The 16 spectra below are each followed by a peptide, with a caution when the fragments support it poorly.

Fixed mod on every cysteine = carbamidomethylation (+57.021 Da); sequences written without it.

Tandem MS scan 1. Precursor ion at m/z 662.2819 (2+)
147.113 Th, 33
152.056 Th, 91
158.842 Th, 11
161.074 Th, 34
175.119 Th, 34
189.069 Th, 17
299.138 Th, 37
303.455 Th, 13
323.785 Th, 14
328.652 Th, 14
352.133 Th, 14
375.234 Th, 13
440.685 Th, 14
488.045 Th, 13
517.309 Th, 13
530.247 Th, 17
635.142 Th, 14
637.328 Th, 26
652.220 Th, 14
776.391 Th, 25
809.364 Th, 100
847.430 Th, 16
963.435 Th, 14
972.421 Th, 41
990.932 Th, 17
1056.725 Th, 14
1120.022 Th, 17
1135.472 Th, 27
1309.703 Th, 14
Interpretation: GMYYGDFDVEK
Conf.: almost certain
Peaks accounted for:
y1 147.113
a2 161.074
b2 189.069
b3 352.133
y5 637.328
y7 809.364
y8 972.421
y9 1135.472

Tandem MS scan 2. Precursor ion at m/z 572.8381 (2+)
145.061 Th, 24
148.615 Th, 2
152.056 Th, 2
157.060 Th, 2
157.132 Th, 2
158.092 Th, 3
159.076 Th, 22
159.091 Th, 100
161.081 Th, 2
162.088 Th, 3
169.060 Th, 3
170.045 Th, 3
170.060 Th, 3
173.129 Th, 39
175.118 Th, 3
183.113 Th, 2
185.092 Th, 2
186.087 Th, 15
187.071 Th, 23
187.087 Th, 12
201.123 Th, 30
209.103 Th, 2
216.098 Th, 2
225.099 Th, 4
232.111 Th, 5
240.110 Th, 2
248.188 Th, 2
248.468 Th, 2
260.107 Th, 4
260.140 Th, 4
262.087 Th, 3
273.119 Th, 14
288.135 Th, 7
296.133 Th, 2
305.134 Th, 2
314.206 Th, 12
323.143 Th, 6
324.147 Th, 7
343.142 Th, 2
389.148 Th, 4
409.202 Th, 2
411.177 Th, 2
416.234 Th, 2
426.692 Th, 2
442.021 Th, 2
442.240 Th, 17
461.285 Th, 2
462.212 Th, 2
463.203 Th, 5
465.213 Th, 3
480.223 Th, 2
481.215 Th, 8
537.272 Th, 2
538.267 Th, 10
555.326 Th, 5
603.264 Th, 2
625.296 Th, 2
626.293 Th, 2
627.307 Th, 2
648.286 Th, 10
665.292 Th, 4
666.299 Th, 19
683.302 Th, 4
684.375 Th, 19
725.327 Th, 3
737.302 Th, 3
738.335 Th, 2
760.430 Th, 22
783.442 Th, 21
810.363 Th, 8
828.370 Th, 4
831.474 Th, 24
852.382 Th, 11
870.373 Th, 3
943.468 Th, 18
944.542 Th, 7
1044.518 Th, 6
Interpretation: SLLAGELTGRK
Conf.: highly likely
Peaks accounted for:
a2 173.129
b2-H2O 183.113
b2 201.123
b3 314.206
y8++ 416.234
y4 461.285
y7 760.430
y8 831.474
y9 944.542

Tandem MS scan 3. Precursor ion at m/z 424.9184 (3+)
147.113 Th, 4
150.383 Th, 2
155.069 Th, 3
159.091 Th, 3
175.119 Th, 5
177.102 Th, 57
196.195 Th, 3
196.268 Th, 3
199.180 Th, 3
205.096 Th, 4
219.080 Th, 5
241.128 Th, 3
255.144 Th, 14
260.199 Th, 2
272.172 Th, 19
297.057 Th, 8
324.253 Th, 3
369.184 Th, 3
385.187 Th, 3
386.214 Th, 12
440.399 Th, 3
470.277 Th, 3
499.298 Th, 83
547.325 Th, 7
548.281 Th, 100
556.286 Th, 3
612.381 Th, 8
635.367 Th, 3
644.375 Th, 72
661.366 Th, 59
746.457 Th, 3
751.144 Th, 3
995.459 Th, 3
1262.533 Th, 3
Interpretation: RYLDLILNPR
Conf.: almost certain
Peaks accounted for:
y1 175.119
y2-NH3 255.144
y2 272.172
y3-NH3 369.184
y3 386.214
y4 499.298
b4 548.281
y5 612.381
b5 661.366

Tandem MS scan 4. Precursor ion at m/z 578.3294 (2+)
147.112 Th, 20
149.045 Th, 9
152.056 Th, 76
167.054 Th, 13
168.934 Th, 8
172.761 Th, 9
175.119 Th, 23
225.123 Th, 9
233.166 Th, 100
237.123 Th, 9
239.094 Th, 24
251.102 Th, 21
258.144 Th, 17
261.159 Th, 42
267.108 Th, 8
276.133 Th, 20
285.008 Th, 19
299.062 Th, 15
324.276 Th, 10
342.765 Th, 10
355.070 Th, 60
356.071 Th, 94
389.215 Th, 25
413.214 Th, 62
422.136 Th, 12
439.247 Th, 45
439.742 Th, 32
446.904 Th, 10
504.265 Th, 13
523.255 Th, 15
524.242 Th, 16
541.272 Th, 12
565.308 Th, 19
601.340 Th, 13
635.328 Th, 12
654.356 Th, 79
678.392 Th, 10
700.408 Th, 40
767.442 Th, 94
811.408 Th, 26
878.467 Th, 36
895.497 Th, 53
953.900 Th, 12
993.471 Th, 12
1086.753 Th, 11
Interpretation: LFQIIQHEK
Conf.: almost certain
Peaks accounted for:
y1 147.112
a2 233.166
y2-H2O 258.144
b2 261.159
internal-HE 267.108
internal-FQ 276.133
b3 389.215
y3 413.214
y7-H2O++ 439.247
y7-NH3++ 439.742
y4-NH3 524.242
y4 541.272
y5 654.356
y6 767.442
y7-NH3 878.467
y7 895.497

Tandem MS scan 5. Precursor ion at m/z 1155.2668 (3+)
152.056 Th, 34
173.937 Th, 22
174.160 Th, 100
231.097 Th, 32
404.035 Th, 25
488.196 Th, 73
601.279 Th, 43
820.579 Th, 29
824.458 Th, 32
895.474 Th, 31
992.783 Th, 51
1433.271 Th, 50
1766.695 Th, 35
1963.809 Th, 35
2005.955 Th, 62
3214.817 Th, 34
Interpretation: TEEQIPLTYAAVAAPTVQTEGEAVVAPEEPKPK
Conf.: about even
Peaks accounted for:
b2 231.097
b4 488.196
b5 601.279
y7 824.458
y8 895.474

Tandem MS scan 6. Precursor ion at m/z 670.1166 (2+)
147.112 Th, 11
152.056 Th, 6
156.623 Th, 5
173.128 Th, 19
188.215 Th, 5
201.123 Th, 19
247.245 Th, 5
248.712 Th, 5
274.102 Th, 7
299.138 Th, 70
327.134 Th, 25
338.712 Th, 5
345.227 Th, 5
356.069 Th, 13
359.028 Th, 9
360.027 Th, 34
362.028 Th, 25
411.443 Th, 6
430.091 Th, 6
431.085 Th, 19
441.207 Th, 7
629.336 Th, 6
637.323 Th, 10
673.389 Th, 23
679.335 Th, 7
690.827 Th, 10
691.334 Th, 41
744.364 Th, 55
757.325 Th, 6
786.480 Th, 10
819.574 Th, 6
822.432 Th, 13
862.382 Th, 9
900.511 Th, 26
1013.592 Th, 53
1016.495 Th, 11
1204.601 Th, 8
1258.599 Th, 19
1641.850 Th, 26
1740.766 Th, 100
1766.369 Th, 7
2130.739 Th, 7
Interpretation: no confident match

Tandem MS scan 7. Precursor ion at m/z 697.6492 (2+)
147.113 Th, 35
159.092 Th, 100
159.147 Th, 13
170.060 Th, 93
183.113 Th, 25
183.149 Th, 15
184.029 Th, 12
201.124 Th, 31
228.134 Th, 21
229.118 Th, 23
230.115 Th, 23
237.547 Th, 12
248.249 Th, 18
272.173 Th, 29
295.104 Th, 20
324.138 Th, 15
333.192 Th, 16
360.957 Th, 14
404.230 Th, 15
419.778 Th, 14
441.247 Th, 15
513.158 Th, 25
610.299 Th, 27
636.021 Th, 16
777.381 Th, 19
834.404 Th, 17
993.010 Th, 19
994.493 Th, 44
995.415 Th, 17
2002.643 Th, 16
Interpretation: none found

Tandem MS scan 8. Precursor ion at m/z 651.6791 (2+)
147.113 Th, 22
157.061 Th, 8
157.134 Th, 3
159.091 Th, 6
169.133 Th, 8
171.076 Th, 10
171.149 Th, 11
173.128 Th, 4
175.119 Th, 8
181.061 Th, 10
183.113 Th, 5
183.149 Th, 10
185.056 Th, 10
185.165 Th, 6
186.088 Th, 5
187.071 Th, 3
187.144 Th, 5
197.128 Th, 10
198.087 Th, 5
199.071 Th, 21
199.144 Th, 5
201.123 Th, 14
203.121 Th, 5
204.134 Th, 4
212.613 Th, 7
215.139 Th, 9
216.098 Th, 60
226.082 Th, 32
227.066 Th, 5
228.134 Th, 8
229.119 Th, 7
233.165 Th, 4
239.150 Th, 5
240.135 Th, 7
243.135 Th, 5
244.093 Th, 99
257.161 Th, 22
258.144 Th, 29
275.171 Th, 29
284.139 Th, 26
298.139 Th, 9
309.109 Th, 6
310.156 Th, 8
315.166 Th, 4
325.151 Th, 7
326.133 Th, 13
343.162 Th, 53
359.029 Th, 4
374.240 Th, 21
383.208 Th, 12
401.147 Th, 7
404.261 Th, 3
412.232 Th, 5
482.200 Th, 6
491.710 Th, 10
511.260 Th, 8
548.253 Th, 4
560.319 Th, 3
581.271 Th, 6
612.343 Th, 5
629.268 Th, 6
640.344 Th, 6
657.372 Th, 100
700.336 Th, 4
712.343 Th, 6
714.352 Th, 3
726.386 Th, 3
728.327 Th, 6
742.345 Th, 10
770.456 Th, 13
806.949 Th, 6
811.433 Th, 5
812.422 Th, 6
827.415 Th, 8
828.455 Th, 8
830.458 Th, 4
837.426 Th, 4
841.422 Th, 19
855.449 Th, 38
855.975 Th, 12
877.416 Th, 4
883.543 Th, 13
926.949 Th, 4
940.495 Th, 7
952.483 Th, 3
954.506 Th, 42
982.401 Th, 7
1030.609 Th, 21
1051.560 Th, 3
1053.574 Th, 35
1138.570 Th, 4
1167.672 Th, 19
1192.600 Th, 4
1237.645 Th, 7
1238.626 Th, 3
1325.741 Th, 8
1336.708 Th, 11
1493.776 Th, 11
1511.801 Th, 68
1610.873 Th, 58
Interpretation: unknown

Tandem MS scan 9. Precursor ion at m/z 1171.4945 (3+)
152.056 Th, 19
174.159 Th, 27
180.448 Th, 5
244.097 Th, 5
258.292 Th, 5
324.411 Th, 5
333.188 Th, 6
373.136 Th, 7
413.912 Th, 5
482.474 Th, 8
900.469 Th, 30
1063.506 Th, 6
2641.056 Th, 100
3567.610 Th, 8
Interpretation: ENEICLLPEEQDDEDDNFDEYPAYHVGTR
Conf.: about even
Peaks accounted for:
y3 333.188
b3 373.136
y8 900.469
y22 2641.056

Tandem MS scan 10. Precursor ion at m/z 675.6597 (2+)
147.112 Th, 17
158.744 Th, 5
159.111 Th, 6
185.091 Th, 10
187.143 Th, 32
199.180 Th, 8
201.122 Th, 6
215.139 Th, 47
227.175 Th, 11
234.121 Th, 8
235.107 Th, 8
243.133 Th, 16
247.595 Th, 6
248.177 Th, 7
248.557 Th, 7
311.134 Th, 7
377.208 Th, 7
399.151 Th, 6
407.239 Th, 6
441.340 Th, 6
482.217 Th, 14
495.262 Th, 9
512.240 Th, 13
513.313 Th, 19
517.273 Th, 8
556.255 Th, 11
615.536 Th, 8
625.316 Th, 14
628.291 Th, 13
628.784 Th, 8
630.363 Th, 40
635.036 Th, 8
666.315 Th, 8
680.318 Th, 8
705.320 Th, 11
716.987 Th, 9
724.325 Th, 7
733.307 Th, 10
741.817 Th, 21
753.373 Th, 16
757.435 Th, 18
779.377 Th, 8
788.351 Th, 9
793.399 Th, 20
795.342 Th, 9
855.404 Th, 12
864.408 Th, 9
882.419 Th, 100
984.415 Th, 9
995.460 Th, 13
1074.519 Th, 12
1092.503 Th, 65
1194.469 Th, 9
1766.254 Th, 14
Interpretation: not identified

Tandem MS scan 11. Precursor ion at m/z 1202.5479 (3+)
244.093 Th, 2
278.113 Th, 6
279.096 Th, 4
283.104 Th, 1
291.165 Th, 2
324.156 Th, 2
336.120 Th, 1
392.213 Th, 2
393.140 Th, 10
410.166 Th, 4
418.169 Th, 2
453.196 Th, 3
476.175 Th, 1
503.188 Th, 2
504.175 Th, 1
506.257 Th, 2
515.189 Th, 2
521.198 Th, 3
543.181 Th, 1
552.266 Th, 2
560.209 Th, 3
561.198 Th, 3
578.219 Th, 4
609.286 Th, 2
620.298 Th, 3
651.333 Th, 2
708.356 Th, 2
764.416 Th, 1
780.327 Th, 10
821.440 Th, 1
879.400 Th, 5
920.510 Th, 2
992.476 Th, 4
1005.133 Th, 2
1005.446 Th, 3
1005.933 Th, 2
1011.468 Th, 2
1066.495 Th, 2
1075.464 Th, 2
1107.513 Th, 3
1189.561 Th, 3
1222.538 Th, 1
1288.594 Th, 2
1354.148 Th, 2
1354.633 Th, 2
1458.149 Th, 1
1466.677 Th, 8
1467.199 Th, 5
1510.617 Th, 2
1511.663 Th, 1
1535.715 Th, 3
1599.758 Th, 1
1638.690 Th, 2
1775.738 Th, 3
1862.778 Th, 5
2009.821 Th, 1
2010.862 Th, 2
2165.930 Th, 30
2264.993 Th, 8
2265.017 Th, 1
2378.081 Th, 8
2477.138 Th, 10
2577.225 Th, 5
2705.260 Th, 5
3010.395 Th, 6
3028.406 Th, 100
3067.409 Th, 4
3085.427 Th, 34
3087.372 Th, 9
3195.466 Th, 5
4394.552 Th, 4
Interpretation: GGYDQGPPEEVVLVGVFSHQCQDDIVCNNTSGK
Conf.: almost certain
Peaks accounted for:
internal-DQ 244.093
b3 278.113
internal-YD 279.096
y3 291.165
internal-PPE 324.156
internal-GYD 336.120
y4 392.213
b4 393.140
internal-PPEE 453.196
b5-H2O 503.188
b5-NH3 504.175
y5 506.257
b5 521.198
internal-PPEEV 552.266
b6-H2O 560.209
b6-NH3 561.198
b6 578.219
y6 620.298
internal-PPEEVV 651.333
y7 780.327
y8 879.400
y9 992.476
y10 1107.513
y11 1222.538
y13 1510.617
y14 1638.690
y15 1775.738
y16 1862.778
y17 2009.821
y19 2165.930
y20 2264.993
y21 2378.081
y22 2477.138
y24 2705.260
y27-H2O 3010.395
y27 3028.406
y28-H2O 3067.409
y28 3085.427
y29-H2O 3195.466

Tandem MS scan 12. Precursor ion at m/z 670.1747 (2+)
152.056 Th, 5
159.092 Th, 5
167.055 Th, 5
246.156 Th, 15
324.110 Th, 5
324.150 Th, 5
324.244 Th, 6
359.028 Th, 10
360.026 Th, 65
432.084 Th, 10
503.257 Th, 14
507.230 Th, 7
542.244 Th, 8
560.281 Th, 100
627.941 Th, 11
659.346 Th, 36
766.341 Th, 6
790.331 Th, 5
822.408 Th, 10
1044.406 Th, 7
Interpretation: unassigned

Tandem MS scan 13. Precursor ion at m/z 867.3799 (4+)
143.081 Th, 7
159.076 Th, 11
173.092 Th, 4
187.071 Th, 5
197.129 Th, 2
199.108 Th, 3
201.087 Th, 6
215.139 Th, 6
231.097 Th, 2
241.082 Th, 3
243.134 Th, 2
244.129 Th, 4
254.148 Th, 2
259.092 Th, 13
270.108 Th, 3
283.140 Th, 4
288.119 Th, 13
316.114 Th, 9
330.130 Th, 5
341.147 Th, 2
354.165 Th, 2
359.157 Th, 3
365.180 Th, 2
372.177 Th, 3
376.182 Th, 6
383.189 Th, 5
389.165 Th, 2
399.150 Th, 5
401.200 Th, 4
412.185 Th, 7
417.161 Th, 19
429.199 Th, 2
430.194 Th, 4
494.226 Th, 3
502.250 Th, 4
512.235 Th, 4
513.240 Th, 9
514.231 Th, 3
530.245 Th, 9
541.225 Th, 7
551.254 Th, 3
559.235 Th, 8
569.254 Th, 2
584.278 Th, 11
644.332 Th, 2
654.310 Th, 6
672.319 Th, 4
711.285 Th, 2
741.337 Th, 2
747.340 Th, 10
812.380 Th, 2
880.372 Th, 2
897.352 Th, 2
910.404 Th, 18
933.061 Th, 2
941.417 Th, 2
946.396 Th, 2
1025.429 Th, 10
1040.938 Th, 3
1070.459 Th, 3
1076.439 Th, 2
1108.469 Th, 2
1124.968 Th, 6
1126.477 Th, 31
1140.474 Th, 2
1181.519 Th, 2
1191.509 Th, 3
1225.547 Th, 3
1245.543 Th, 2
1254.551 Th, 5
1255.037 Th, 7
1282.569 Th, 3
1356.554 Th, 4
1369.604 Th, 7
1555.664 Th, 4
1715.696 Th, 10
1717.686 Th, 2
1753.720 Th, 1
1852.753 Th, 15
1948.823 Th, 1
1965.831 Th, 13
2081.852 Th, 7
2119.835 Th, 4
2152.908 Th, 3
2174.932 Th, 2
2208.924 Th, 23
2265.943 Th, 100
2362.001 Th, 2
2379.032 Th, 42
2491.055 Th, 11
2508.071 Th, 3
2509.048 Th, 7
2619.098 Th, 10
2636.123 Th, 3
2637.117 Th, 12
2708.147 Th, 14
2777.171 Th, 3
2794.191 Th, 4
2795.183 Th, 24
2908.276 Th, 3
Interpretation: AATGEEISAEELGGADLHCGESGVTDYYAHNDK
Conf.: almost certain
Peaks accounted for:
b2 143.081
internal-TG 159.076
internal-AT 173.092
internal-GE 187.071
internal-AE 201.087
internal-EI-CO 215.139
internal-EE-CO 231.097
internal-EE-H2O 241.082
internal-EI 243.134
b3 244.129
internal-EE 259.092
internal-TGE-H2O 270.108
b4-H2O 283.140
internal-TGE 288.119
internal-GEE 316.114
internal-AEE 330.130
internal-EEI-H2O 354.165
y3-NH3 359.157
internal-EEI 372.177
y3 376.182
internal-EISA 401.200
b5-H2O 412.185
internal-TGEE 417.161
internal-GEEI 429.199
b5 430.194
y4 513.240
b6-H2O 541.225
b6 559.235
y5 584.278
b7-H2O 654.310
b7 672.319
b8-H2O 741.337
y6 747.340
b9-H2O 812.380
y7 910.404
b10-H2O 941.417
y8 1025.429
y18++ 1040.938
b11-H2O 1070.459
y9-H2O 1108.469
y21-NH3++ 1124.968
y9 1126.477
y10 1225.547
y23-H2O++ 1245.543
y11 1282.569
y12 1369.604
y14 1555.664
y15 1715.696
y16 1852.753
y17-NH3 1948.823
y17 1965.831
y20 2208.924
y21 2265.943
y22-NH3 2362.001
y22 2379.032
y23-NH3 2491.055
y23 2508.071
y24-H2O 2619.098
y24 2637.117
y25 2708.147
y26-H2O 2777.171
y26 2795.183
y27 2908.276

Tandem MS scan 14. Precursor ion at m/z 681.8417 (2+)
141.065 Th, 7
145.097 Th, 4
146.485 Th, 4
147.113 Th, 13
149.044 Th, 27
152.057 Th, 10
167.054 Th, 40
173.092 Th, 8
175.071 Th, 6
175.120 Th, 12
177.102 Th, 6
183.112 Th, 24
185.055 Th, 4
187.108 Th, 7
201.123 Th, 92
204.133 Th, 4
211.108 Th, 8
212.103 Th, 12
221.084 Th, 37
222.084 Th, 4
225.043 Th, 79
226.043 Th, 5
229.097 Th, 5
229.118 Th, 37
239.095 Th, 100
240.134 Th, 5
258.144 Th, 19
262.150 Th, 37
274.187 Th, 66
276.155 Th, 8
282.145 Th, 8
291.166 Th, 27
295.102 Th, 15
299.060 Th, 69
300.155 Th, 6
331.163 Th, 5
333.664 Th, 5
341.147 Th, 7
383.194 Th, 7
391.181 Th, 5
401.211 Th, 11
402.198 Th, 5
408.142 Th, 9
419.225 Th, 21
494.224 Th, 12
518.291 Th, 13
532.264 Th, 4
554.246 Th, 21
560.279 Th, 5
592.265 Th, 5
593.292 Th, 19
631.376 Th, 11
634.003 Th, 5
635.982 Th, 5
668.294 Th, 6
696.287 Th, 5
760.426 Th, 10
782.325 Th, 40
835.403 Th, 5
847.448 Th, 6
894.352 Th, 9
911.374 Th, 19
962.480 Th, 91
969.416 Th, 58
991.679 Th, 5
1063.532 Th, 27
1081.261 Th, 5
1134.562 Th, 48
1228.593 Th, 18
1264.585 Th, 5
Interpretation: unknown

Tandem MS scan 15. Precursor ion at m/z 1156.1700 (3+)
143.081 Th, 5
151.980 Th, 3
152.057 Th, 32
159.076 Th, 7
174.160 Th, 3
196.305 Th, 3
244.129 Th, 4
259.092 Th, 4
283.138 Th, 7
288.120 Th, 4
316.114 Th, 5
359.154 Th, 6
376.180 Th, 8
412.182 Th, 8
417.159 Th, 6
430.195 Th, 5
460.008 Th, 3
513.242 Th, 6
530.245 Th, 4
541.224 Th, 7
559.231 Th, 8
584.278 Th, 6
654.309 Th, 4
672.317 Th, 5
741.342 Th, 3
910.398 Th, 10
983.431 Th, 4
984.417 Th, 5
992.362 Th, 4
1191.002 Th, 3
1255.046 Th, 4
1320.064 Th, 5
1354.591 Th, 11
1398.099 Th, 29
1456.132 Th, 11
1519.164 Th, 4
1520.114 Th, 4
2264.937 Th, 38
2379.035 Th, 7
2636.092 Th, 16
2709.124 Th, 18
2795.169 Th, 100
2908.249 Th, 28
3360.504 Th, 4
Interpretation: AATGEEISAEELGGADLHCGESGVTDYYAHNDK
Conf.: highly likely
Peaks accounted for:
b2 143.081
internal-TG 159.076
b3 244.129
internal-EE 259.092
b4-H2O 283.138
internal-TGE 288.120
internal-GEE 316.114
y3-NH3 359.154
y3 376.180
b5-H2O 412.182
internal-TGEE 417.159
b5 430.195
y4 513.242
b6-H2O 541.224
b6 559.231
y5 584.278
b7-H2O 654.309
b7 672.317
b8-H2O 741.342
y7 910.398
y17++ 983.431
y25++ 1354.591
y26++ 1398.099
y28++ 1519.164
y22 2379.035
y26 2795.169
y27 2908.249

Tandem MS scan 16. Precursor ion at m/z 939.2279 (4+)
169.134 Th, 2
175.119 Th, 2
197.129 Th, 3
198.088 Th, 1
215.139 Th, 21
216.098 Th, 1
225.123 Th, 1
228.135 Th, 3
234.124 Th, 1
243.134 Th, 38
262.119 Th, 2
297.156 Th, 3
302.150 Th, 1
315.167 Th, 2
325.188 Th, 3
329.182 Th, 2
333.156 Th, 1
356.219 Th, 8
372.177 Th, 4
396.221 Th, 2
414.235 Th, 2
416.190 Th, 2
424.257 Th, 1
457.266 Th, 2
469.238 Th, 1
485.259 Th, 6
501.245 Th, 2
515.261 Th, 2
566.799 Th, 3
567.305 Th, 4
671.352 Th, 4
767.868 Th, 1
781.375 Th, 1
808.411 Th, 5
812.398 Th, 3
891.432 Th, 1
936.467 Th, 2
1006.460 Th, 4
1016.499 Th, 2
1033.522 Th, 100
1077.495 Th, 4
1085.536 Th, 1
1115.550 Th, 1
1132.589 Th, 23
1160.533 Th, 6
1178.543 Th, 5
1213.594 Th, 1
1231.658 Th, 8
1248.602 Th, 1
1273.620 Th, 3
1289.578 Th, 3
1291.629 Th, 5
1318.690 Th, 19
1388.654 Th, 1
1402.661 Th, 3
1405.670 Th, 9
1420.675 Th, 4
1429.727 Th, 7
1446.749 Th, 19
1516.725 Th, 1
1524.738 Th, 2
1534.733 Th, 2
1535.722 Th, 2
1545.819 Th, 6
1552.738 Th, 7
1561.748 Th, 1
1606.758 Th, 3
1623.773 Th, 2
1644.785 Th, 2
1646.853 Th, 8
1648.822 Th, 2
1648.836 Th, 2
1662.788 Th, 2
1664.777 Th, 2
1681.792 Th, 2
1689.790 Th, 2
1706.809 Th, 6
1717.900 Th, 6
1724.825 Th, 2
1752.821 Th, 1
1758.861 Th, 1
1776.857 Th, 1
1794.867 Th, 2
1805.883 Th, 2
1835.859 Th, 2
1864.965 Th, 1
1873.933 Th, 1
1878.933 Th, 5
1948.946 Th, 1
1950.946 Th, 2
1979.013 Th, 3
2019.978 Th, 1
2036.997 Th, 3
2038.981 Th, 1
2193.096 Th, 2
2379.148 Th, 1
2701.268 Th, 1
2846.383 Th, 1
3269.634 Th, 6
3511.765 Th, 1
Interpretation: LEIEPVQVSHDQDATLNFATVQSVVPGAHGLYYR
Conf.: almost certain
Peaks accounted for:
internal-PV-CO 169.134
y1 175.119
internal-PV 197.129
internal-QS-H2O 198.088
a2 215.139
internal-QS 216.098
b2-H2O 225.123
internal-VQ 228.135
internal-NF-CO 234.124
b2 243.134
internal-NF 262.119
internal-QVS-H2O 297.156
internal-QVS 315.167
internal-PVQ 325.188
internal-TLN 329.182
internal-NFA 333.156
b3 356.219
internal-EIE 372.177
internal-VQVS 414.235
internal-PVQV 424.257
a4 457.266
b4 485.259
y3 501.245
b10++ 566.799
b10++ 13C 567.305
y5 671.352
b14++ 781.375
y6 808.411
y8 936.467
y9-NH3 1016.499
y9 1033.522
b10 1132.589
y11 1231.658
y12 1318.690
y13-NH3 1429.727
y13 1446.749
y14 1545.819
b14 1561.748
b15-H2O 1644.785
y15 1646.853
b15 1662.788
y16 1717.900
b16-NH3 1758.861
y17 1864.965
y18 1979.013
b18-NH3 2019.978
b18 2036.997
y26 2846.383
y30 3269.634
y32 3511.765

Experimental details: Sampled organism(s): Caenorhabditis elegans. Enzymatic digestion was performed using trypsin. Run on Q Exactive. Multiply charged fragments may be listed at their singly charged m/z, since the data were charge-deconvoluted.